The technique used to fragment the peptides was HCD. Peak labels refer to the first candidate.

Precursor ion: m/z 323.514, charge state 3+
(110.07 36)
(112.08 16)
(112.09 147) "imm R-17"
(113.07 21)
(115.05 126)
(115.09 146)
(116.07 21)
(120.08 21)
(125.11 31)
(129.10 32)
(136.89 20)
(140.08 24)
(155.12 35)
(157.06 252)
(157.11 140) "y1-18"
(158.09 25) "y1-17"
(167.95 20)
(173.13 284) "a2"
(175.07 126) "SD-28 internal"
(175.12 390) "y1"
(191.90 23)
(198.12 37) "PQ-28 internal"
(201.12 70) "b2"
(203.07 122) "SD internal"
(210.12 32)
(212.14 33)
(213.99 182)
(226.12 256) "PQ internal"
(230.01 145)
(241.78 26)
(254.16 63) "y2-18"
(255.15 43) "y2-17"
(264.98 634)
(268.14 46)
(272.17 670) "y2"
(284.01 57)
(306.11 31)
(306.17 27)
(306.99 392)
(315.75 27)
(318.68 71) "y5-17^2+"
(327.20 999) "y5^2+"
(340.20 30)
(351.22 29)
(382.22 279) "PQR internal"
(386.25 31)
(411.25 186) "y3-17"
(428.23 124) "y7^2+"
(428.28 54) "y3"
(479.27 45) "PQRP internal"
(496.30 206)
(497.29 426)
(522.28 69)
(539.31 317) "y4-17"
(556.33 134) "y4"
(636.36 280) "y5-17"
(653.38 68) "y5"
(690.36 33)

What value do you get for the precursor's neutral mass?
In daltons, 967.520, from (m/z − 1.00728) × 3.

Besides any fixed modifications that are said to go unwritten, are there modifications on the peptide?
Nope.

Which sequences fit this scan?
ISDPQRPR
Confidence: 99%
Not ruled out: none found

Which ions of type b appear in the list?
b2.